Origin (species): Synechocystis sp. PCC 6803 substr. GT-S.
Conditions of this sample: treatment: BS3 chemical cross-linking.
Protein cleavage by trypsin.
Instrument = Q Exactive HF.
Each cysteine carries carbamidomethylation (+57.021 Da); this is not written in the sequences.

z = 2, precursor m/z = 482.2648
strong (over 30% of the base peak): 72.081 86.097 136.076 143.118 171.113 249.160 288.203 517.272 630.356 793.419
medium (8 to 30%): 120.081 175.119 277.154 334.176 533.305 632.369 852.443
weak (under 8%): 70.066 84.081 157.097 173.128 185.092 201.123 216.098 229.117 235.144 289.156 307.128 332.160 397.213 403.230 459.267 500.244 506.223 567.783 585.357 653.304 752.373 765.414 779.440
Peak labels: 175.119 y1; 288.203 y2; 403.230 y3; 517.272 y4; 630.356 y5; 793.419 y6; 397.213 y6²⁺; 171.113 b2; 334.176 b3; 500.244 y4-NH3; 143.118 a2; 201.123 DI-CO internal; 229.117 DI internal; 249.160 YL-CO internal; 277.154 YL internal; 506.223 YLND internal; 72.081 imm. V; 86.097 imm. L/I; 136.076 imm. Y
Proposed peptide: AVYLNDIR
Confidence: 99%
Mods: none; Error: -3.6 ppm; Explained intensity: 84%; Protein match: Sll1306 protein (sll1306, P73597); Protein's organism: Synechocystis sp.; Neutral mass: 962.515 Da; Specificity: one end was not made by the enzyme